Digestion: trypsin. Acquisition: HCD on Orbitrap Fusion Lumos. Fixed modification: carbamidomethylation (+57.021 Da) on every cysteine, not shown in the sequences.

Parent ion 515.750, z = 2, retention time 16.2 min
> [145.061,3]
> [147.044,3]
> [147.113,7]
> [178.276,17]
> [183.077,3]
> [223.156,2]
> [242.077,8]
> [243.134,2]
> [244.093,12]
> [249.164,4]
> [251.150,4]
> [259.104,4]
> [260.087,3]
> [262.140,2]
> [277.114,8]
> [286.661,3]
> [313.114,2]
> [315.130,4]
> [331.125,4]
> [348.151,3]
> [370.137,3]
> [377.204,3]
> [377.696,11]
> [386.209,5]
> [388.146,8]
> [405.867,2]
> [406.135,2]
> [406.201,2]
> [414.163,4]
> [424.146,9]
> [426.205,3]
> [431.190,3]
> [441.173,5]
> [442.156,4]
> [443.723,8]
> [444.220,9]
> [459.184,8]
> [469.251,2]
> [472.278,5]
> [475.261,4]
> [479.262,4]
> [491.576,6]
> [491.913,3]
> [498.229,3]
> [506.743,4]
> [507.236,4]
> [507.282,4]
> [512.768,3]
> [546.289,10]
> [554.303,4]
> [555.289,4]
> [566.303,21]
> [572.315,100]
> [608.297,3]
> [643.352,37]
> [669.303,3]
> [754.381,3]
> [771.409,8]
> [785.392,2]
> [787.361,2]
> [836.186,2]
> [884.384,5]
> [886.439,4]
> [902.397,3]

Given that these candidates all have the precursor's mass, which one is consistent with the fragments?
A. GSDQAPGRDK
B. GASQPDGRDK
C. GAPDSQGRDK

GSDQAPGRDK, choice A.

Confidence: confident, 99%
What each peak is: 145.061 = b2, 147.113 = y1, 242.077 = b3-18, 244.093 = int. DQ, 260.087 = b3, 262.140 = y2, 286.661 = y5^2+, 313.114 = int. SDQ-18, 315.130 = int. DQA, 331.125 = int. SDQ, 370.137 = b4-18, 377.204 = y7-18^2+, 377.696 = y7-17^2+, 386.209 = y7^2+, 388.146 = b4, 431.190 = a5, 441.173 = b5-18, 442.156 = b5-17, 443.723 = y8^2+, 459.184 = b5, 475.261 = y4, 506.743 = precursor-18^2+, 507.236 = precursor-17^2+, 554.303 = y5-18, 555.289 = y5-17, 572.315 = y5, 643.352 = y6, 754.381 = y7-17, 771.409 = y7, 884.384 = b9, 886.439 = y8